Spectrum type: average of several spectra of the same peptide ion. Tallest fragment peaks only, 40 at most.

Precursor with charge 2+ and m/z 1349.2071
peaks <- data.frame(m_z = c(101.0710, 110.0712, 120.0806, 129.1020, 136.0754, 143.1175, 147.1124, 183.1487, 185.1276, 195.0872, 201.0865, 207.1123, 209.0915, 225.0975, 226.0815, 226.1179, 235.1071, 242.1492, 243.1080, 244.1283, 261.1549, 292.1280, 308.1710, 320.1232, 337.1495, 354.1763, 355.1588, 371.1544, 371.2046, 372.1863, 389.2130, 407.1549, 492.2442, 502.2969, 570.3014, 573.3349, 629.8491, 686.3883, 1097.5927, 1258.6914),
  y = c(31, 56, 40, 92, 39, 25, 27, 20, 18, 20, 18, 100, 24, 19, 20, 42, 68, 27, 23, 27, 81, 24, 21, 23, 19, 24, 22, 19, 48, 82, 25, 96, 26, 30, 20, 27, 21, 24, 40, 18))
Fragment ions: 207.1123 = a2; 407.1549 = b4; 129.1020 = y1-H2O; 372.1863 = y3-NH3; 261.1549 = y2; 235.1071 = b2; 110.0712 = immonium H; 371.2046 = y3-H2O; 120.0806 = immonium F; 101.0710 = immonium Q; 502.2969 = y4; 147.1124 = y1; 242.1492 = internal LQ; 244.1283 = y2-NH3; 573.3349 = y5; 389.2130 = y3; 292.1280 = b3; 686.3883 = y13-H2O^2; 243.1080 = internal QN; 320.1232 = internal FGD; 195.0872 = internal HG; 185.1276 = internal AL; 201.0865 = internal EA
Putative IDs:
  SFGDIPLVHGM(cam)PFISGIGIEALQNK - very likely, 85%
Formula: C123H193N31O35S; Monoisotopic mass: 2696.3996 Da; Share of listed intensity explained: 71%; Cleavages seen: 8 of 24; Source protein: PTS system galactitol-specific EIIB component (gatB, P37188); Order taken from the database: S1-F2, I5-E20

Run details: Biological source: Escherichia coli. Frag. method: HCD.